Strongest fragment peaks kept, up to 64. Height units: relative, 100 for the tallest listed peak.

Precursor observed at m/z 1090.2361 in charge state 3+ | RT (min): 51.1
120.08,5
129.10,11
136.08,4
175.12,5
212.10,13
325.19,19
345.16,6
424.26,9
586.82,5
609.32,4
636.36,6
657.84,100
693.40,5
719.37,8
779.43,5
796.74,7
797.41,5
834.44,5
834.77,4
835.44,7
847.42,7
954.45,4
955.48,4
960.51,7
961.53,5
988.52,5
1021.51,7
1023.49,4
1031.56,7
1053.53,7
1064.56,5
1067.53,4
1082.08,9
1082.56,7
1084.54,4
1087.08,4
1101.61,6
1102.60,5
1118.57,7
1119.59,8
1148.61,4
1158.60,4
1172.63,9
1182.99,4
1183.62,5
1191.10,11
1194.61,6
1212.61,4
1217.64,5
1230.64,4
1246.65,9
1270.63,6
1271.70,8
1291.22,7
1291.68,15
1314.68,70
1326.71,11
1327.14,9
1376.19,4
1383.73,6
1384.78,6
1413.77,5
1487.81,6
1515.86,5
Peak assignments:
m/z 175.12: y1
m/z 345.16: b4
m/z 719.37: y6
m/z 847.42: y7
m/z 960.51: y8
m/z 1031.56: y9
m/z 1084.54: parent-NH3+++
m/z 1118.57: y10
m/z 1194.61: b14-H2O
m/z 1212.61: b14
m/z 1246.65: y11
m/z 1487.81: y14
Suggested sequence: GACIIGQSGGPTAVINASALGAIQSALQSEQVTR (prob. 0.90)
Modifications: none
Monoisotopic mass: 3267.6881 Da
Precursor mass error: -0.5 ppm
Intensity explained: 13%
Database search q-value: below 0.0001
Protein match: Pyrophosphate--fructose 6-phosphate 1-phosphotransferase (pfp, B2UM45)
Residues: 6-39
Order taken from the database: G1-I4, I5-V14, I15-L20, G21-I23, S29-T33

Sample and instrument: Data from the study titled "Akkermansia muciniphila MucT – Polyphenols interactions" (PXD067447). Organism of origin: Akkermansia muciniphila ATCC BAA-835. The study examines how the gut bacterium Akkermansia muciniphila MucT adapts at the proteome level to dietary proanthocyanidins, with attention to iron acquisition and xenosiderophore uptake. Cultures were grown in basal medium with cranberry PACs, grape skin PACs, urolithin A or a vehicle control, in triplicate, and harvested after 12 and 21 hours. The peptides come from proteins digested with trypsin. Instrument: Orbitrap Exploris 480, HCD.